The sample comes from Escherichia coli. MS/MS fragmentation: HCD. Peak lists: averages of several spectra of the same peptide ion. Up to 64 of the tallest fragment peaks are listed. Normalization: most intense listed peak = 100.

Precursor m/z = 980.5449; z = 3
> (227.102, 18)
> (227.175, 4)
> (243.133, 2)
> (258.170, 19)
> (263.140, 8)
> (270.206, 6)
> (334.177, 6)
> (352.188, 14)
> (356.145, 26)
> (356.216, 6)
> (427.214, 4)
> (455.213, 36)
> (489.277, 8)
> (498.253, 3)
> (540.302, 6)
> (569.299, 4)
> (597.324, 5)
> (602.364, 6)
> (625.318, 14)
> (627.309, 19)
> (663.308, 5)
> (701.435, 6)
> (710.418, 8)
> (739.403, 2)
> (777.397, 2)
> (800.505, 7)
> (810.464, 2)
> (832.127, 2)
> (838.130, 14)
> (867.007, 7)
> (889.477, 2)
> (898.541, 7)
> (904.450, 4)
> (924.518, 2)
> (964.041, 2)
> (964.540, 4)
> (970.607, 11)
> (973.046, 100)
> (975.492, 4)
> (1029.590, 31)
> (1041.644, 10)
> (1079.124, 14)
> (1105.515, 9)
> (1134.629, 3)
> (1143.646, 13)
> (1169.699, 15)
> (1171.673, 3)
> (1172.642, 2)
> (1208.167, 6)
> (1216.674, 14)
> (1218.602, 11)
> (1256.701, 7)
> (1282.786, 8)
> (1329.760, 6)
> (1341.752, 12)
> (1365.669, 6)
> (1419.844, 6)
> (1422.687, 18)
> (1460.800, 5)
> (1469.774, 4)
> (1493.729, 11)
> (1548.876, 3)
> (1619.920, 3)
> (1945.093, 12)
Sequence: EKGLPEEVIPDLAEHLQAGIVVLGTVGR
Confidence in the match: confident
Modified residues: none
Molecular formula: C131H219N35O41
Share of listed intensity explained: 61%
Source protein: Universal stress protein E (uspE, P0AAC0)
Location: 246-273
Species: Escherichia coli
Peak identities:
* 227.102 = int. PE
* 356.145 = int. PEE
* 455.213 = int. PEEV
* 489.277 = y5
* 602.364 = y6
* 663.308 = int. PDLAEH
* 701.435 = y7
* 710.418 = y14^2
* 800.505 = y8
* 810.464 = y16^2
* 867.007 = y17^2
* 924.518 = y18^2
* 964.041 = y19-H2O^2
* 964.540 = y19-NH3^2
* 970.607 = y10
* 973.046 = y19^2
* 1029.590 = y20^2
* 1041.644 = y11
* 1079.124 = y21^2
* 1134.629 = y22-H2O^2
* 1143.646 = y22^2
* 1169.699 = y12
* 1208.167 = y23^2
* 1256.701 = y24^2
* 1282.786 = y13
* 1341.752 = y26^2
* 1419.844 = y14
* 1548.876 = y15
* 1619.920 = y16
* 1945.093 = y19